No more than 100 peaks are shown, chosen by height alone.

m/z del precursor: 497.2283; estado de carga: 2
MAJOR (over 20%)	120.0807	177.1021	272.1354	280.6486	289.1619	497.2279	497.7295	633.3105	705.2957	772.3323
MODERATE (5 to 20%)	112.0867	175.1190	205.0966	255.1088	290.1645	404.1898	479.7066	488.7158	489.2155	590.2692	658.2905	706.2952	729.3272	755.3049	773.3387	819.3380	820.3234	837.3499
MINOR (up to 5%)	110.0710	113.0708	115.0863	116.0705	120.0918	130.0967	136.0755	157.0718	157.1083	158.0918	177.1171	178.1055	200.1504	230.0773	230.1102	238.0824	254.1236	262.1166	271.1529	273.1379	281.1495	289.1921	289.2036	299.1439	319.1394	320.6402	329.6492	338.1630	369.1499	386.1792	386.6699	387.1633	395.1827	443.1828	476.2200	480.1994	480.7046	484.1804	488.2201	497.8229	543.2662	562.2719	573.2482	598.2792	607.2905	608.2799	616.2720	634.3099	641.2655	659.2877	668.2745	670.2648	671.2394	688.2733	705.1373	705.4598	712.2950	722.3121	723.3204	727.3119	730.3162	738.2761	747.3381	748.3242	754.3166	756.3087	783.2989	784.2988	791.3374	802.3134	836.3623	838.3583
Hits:
  GFNDRDNR	99%
Modifications: none; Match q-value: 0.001; Protein match: Uromodulin (UMOD, P07911); Protein's organism: Homo sapiens; Termini: one end was not made by the enzyme; Residues whose order the peaks leave open: G1-F2
Peak labels: y1+ +R (175.1190); y2+ +N (289.1619); y3+ +D (404.1898); y4++ +R (280.6486); y5++ +D (338.1630); y6++ +N (395.1827); b2+ +GF (205.0966); b3+ +N (319.1394); b5+ +DR (590.2692); b6+ +D (705.2957); b7+ +N (819.3380); y1-H2O+ (157.1083); y1-NH3+ (158.0918); y2-H2O+ (271.1529); y2-NH3+ (272.1354); y3-H2O+ (386.1792); y3-NH3+ (387.1633); y4-NH3+ (543.2662); y5-NH3+ (658.2905); y5-NH3++ (329.6492); y6-NH3+ (772.3323); y6-NH3++ (386.6699); b5-NH3+ (573.2482); b6-NH3+ (688.2733); b7-NH3+ (802.3134); a2+ (177.1021); a5+ (562.2719); a7+ (791.3374); precursor-H2O++ (488.2201); precursor-NH3++ (488.7158); precursor++ (497.2279); internal ND (230.0773); internal FN (262.1166); Imm-R-NH3 (112.0867); Imm-F (120.0807); a2+ iso1 (178.1055); y2-NH3+ iso1 (273.1379); y4++ iso1 (281.1495); y2+ iso1 (290.1645); precursor-NH3++ iso1 (489.2155); precursor++ iso1 (497.7295); y5-NH3+ iso1 (659.2877); b6+ iso1 (706.2952); y6-NH3+ iso1 (773.3387)

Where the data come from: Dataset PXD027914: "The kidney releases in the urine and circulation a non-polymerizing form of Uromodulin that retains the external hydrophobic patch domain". The sample material stems from Homo sapiens. Sample details: material: urine; method: Orbitrap Exploris 480, FAIMS 3 compensation voltages, 180 min gradient. The proteins underwent trypsin digestion. MS/MS fragmentation: HCD.